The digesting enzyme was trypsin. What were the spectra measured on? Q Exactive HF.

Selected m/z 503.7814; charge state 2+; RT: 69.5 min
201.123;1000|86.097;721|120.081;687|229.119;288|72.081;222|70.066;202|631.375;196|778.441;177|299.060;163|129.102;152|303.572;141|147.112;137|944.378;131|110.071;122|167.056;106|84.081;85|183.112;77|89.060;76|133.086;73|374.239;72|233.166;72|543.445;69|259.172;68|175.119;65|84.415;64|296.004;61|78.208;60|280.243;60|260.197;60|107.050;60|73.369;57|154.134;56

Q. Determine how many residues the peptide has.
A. The peptide is 9 residues long.

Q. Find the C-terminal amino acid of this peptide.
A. Lysine, written K.

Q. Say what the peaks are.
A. 147.112 = y1+ +K | 260.197 = y2+ +I | 374.239 = y3+ +N | 631.375 = y6+ +GSL | 778.441 = y7+ +F | 229.119 = b2+ +DL | 129.102 = y1-H2O+ | 201.123 = a2+ | 84.081 = imm K-NH3 | 86.097 = imm L/I | 120.081 = imm F

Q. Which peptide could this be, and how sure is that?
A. DLFGSLNIK
Estimated probability: 99%

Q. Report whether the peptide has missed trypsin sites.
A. No missed cleavages.